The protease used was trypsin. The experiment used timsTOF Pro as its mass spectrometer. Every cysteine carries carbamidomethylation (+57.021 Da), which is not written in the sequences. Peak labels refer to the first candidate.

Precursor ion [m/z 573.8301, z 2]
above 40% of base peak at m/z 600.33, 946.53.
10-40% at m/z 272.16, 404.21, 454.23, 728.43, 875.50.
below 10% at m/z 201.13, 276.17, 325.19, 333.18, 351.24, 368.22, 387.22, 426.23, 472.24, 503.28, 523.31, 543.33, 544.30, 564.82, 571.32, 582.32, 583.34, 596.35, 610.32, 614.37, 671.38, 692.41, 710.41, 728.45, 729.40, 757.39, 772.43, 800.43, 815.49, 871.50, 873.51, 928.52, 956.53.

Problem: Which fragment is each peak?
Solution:
m/z 333.18: y3
m/z 404.21: y4
m/z 503.28: y5
m/z 600.33: y6
m/z 728.43: y7
m/z 875.50: y8
m/z 946.53: y9
m/z 523.31: y10++
m/z 201.13: b2
m/z 272.16: b3
m/z 871.50: b9
m/z 582.32: y6-H2O
m/z 710.41: y7-H2O
m/z 928.52: y9-H2O
m/z 564.82: precursor-H2O++
m/z 325.19: PVAG internal
m/z 454.23: PVAGE internal

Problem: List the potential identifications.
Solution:
1. TVAFKPVAGEK | 99%